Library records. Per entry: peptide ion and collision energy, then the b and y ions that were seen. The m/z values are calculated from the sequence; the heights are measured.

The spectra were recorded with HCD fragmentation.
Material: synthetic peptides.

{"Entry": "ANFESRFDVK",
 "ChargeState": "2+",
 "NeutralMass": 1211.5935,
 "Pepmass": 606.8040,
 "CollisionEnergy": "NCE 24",
 "peak_mz": [147.113, 186.087, 246.181, 333.156, 484.217, 514.264, 571.285, 751.410, 880.452, 967.427, 1027.521, 1066.495],
 "rel": [13.0, 7.0, 82.0, 3.0, 1.0, 7.0, 4.0, 5.0, 6.0, 100.0, 7.0, 18.0],
 "ion": ["y1+", "b2+", "y2+", "b3+", "b8++", "y8++", "y9++", "y6+", "y7+", "b8+", "y8+", "b9+"]}

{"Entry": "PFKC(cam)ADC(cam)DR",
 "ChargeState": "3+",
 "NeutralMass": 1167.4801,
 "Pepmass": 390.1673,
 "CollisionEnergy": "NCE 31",
 "peak_mz": [175.119, 245.128, 290.146, 450.177, 462.687, 536.221, 565.203, 636.241, 796.271],
 "rel": [61.0, 3.0, 15.0, 49.0, 18.0, 4.0, 29.0, 38.0, 100.0],
 "ion": ["y1+", "b2+", "y2+", "y3+", "y7++", "y8++", "y4+", "y5+", "y6+"]}

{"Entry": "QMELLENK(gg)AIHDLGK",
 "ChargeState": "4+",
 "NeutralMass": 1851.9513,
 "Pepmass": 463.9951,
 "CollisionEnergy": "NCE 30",
 "peak_mz": [147.113, 204.134, 260.106, 285.156, 317.218, 332.526, 341.698, 370.540, 377.216, 389.149, 432.245, 451.249, 488.944, 498.285, 502.233, 555.307, 569.304, 615.317, 619.828, 676.370, 682.388, 732.912, 753.425, 797.433, 995.563, 1109.606],
 "rel": [24.0, 44.0, 13.0, 29.0, 52.0, 4.0, 11.0, 6.0, 33.0, 37.0, 61.0, 25.0, 8.0, 57.0, 36.0, 100.0, 93.0, 12.0, 86.0, 59.0, 38.0, 13.0, 58.0, 8.0, 7.0, 5.0],
 "ion": ["y1+", "y2+", "b2+", "y5++", "y3+", "y8+++", "y6++", "y9+++", "y7++", "b3+", "y4+", "y11+++", "y12+++", "y8++", "b4+", "y9++", "y5+", "b5+", "y10++", "y11++", "y6+", "y12++", "y7+", "y13++", "y8+", "y9+"]}

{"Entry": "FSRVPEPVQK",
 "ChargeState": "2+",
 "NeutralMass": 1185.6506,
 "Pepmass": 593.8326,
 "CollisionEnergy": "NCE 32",
 "peak_mz": [147.113, 235.108, 275.171, 294.169, 358.690, 374.240, 391.209, 407.216, 456.751, 471.293, 490.277, 520.298, 520.780, 587.330, 697.388, 716.373, 796.456, 813.425, 912.494, 952.557, 1039.589, 1040.552],
 "rel": [29.5, 3.3, 29.5, 3.3, 6.6, 4.9, 13.1, 44.3, 8.2, 32.8, 16.4, 1.6, 6.6, 4.9, 9.8, 100.0, 1.6, 8.2, 91.8, 1.6, 3.3, 36.1],
 "ion": ["y1+", "b2+", "y2+", "b5++", "b6++", "y3+", "b3+", "b7++", "b8++", "y4+", "b4+", "y9++", "b9++", "b5+", "y6+", "b6+", "y7+", "b7+", "b8+", "y8+", "y9+", "b9+"]}

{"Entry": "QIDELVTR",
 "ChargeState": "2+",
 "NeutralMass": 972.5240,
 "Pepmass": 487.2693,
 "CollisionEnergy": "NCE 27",
 "peak_mz": [175.119, 242.150, 276.167, 366.698, 375.235, 488.319, 617.362, 732.389, 845.473],
 "rel": [9.0, 8.0, 41.0, 3.0, 55.0, 50.0, 26.0, 100.0, 7.0],
 "ion": ["y1+", "b2+", "y2+", "y6++", "y3+", "y4+", "y5+", "y6+", "y7+"]}

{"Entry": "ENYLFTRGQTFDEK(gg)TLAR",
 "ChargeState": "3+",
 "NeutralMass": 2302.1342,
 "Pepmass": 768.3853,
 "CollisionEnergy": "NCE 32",
 "peak_mz": [175.119, 244.093, 246.156, 351.716, 359.240, 407.156, 460.288, 702.426, 768.400, 818.924, 831.468, 892.458, 946.495, 949.000, 1030.532, 1093.564, 1194.611, 1472.680],
 "rel": [15.0, 29.0, 4.0, 3.0, 3.0, 12.0, 15.0, 4.0, 57.0, 21.0, 18.0, 100.0, 17.0, 61.0, 48.0, 12.0, 12.0, 4.0],
 "ion": ["y1+", "b2+", "y2+", "y5++", "y3+", "b3+", "y4+", "y5+", "y12++", "y13++", "y6+", "y14++", "y7+", "y15++", "y16++", "y8+", "y9+", "b12+"]}

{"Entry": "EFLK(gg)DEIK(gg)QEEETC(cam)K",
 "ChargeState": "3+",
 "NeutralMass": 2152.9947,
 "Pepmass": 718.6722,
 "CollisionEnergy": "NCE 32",
 "peak_mz": [147.113, 277.118, 307.143, 408.191, 537.234, 583.261, 666.276, 795.319, 882.907, 923.378, 939.449, 1165.515, 1522.669],
 "rel": [36.0, 51.0, 61.0, 48.0, 49.0, 33.0, 65.0, 99.0, 27.0, 100.0, 15.0, 64.0, 22.0],
 "ion": ["y1+", "b2+", "y2+", "y3+", "y4+", "y8++", "y5+", "y6+", "y12++", "y7+", "y13++", "y8+", "y11+"]}

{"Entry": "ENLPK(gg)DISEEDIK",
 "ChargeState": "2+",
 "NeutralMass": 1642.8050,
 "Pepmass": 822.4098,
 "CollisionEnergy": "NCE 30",
 "peak_mz": [147.113, 244.093, 260.197, 357.177, 375.224, 504.266, 595.799, 633.309, 644.325, 700.867, 720.341, 757.888, 833.425, 948.452, 1190.590, 1287.643, 1400.727],
 "rel": [8.0, 28.0, 14.0, 3.0, 3.0, 3.0, 1.0, 3.0, 100.0, 16.0, 10.0, 1.0, 7.0, 16.0, 5.0, 30.0, 1.0],
 "ion": ["y1+", "b2+", "y2+", "b3+", "y3+", "y4+", "y9++", "y5+", "y10++", "y11++", "y6+", "y12++", "y7+", "y8+", "y9+", "y10+", "y11+"]}